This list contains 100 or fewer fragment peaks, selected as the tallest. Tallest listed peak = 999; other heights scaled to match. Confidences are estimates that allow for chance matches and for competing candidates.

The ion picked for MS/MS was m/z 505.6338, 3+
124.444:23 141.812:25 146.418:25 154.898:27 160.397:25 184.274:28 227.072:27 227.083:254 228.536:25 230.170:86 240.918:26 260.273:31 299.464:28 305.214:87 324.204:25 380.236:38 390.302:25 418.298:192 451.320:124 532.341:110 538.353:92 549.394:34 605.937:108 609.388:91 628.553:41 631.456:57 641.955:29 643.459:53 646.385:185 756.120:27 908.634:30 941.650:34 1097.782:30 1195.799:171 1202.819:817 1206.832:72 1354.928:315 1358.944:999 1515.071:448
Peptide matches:
1. [TMTpro]-LNNLM[Oxidation]ASK[TMTpro] (almost certain, 99%)
Precursor mass error: +0.8 ppm
Explained intensity: 19%
Backbone bonds with an ion: 6 of 7
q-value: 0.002
Neutral mass: 1513.880 Da
Order not fixed by the main ion series: L4-M5
Assigned peaks:
ion	m/z
b1	418.298
b3	646.385
y1	451.320
b2	532.341
y2	538.353
y3	609.388
tag ion	305.214
a1	390.302

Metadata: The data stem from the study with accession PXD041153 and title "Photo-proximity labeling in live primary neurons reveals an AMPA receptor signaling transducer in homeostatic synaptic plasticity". Material from Rattus norvegicus was analysed. Photo-proximity labeling with antibody-conjugated flavin photocatalysts was used in live primary rat neurons to biotinylate and recover proteins near the GluA1 subunit of AMPA receptors. Enriched proteins were quantified by TMT multiplexed proteomics to find interactors, leading to a calcium sensor involved in homeostatic plasticity. Recorded for this sample: material: primary neurons. Protease: trypsin. The data come from Orbitrap Exploris 480. Fragments with a clear isotope pattern were recalculated as singly charged ions.